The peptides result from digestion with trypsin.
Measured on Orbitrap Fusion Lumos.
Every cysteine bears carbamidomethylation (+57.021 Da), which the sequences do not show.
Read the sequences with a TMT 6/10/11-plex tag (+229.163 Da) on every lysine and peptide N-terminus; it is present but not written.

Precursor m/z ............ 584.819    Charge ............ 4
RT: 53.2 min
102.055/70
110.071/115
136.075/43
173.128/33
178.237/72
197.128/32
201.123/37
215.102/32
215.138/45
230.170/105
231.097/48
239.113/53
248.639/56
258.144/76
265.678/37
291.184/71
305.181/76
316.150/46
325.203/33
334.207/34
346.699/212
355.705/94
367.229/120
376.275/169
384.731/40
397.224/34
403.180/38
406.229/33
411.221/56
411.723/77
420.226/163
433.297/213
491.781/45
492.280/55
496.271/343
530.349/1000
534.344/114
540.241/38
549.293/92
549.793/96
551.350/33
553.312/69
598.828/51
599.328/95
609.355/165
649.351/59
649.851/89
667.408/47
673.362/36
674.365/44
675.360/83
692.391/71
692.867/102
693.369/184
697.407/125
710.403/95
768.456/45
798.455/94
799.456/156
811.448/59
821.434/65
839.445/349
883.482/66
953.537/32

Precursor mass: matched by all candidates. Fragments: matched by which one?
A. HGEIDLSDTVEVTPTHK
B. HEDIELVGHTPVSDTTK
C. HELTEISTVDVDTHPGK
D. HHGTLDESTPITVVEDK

Best fit: C
Per candidate, the matched b and y ions number 2 for A, 4 for B, 23 for C and 2 for D.

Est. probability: 0.99
Peaks accounted for: 102.055 = imm(E), 110.071 = imm(H), 173.128 = internal-IS-28, 197.128 = internal-LT-18, 201.123 = internal-IS, 215.102 = internal-VD, 215.138 = internal-LT, 230.170 = intact tag, 231.097 = internal-TE, 239.113 = internal-TH, 248.639 = b(2)(2+), 265.678 = y(3)(2+), 305.181 = b(3)(2+), 316.150 = internal-TVD, 334.207 = y(4)(2+), 346.699 = b(4)-18(2+), 355.705 = b(4)(2+), 367.229 = b(1), 376.275 = y(1), 384.731 = y(5)(2+), 403.180 = internal-STVD, 411.221 = b(5)-18(2+), 420.226 = b(5)(2+), 433.297 = y(2), 491.781 = y(7)(2+), 492.280 = y(7)(2+) M+1, 496.271 = b(2), 530.349 = y(3), 549.293 = y(8)(2+), 549.793 = y(8)(2+) M+1, 598.828 = y(9)(2+), 609.355 = b(3), 649.351 = y(10)(2+), 649.851 = y(10)(2+) M+1, 667.408 = y(4), 692.391 = b(4)-18, 692.867 = y(11)(2+), 710.403 = b(4), 768.456 = y(5), 811.448 = a(5), 821.434 = b(5)-18, 839.445 = b(5), 883.482 = y(6)